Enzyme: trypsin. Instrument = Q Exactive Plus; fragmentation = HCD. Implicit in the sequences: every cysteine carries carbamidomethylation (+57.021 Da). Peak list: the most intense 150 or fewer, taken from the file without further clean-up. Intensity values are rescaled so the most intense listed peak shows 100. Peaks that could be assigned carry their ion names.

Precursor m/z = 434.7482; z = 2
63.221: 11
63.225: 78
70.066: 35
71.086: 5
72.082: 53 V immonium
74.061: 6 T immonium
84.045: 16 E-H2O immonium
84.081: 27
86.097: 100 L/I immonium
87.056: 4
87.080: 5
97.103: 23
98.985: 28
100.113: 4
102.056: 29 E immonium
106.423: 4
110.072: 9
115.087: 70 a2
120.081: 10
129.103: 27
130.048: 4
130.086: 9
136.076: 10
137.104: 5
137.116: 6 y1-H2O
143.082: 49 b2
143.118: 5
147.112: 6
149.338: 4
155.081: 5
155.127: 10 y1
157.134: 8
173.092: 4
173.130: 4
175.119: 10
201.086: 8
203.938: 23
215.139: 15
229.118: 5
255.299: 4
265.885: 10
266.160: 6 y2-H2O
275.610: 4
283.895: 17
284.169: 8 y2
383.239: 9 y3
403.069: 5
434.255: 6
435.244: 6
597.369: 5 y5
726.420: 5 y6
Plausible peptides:
#1 AAETLVEK[Label:13C(6)15N(2)], probability 70%
#2 anything else, probability 30%
Neutral mass: 867.482 Da